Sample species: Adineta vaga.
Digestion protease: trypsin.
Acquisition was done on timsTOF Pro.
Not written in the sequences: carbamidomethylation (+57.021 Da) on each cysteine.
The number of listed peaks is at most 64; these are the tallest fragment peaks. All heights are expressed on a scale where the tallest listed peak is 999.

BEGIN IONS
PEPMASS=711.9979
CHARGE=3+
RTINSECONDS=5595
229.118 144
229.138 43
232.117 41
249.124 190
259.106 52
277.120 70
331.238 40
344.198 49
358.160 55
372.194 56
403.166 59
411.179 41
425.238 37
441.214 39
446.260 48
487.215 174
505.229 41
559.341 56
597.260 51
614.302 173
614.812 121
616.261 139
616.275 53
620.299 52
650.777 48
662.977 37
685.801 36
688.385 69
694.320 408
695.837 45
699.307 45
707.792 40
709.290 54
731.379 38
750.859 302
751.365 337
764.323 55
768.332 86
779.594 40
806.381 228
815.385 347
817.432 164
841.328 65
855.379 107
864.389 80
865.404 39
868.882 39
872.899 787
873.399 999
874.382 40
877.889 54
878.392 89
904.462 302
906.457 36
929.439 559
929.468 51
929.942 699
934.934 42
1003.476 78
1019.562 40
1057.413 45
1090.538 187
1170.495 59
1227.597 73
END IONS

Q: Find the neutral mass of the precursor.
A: 2132.972 Da. Working: subtract the proton mass 1.00728 from the m/z, then multiply by 3.

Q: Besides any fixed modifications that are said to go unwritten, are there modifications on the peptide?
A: Modifications to report: none.

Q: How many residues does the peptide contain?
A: It has 17 residues.

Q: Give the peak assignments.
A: {"331.238": "y3", "446.260": "y4", "559.341": "y5", "688.385": "y6", "817.432": "y7", "904.462": "y8", "1090.538": "y9", "1227.597": "y10", "614.302": "y10(2+)", "694.320": "y11(2+)", "750.859": "y12(2+)", "815.385": "y13(2+)", "872.899": "y14(2+)", "929.439": "y15(2+)", "277.120": "b2", "505.229": "b4", "685.801": "y11-17(2+)", "806.381": "y13-18(2+)", "864.389": "y14-17(2+)", "259.106": "b2-18", "372.194": "b3-18", "487.215": "b4-18", "616.261": "b5-18", "249.124": "a2", "229.118": "internal LD", "358.160": "internal LDE", "403.166": "internal ELC", "411.179": "internal LCH", "597.260": "internal LCHW", "751.365": "y12(2+)+i", "873.399": "y14(2+)+i", "929.942": "y15(2+)+i"}

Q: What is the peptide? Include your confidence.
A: EFLDELCHWSEELDLAK
ID confidence: very strong

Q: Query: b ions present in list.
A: b2 and b4.

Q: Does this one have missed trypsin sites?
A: Missed cleavages: none.

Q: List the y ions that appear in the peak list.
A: y3, y4, y5, y6, y7, y8, y9, y10, y11, y12, y13, y14 and y15.

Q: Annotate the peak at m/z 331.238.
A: It is y3 at m/z 331.238: the last 3 residues (LAK), charge 1+.